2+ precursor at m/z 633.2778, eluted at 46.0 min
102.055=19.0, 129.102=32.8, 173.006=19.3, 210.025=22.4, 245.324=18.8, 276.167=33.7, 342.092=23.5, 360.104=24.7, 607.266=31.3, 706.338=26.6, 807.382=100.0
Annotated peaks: y2 276.167 | y5 607.266 | y6 706.338 | y7 807.382 | b3 360.104 | b3-H2O 342.092 | a1 102.055
Proposed peptide: EDDVTVTDDTR 99%
Modifications: none
Calculated mass: 1264.5419 Da
Precursor mass error: -0.7 ppm
Share of listed intensity explained: 74%
Bond coverage: 5 of 10
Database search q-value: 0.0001
Order not shown by the fragments: E1-D3, T7-D9, T10-R11

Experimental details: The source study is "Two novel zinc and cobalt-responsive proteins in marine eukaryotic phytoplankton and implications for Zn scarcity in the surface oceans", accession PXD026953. Digestion: trypsin. The data come from Q Exactive.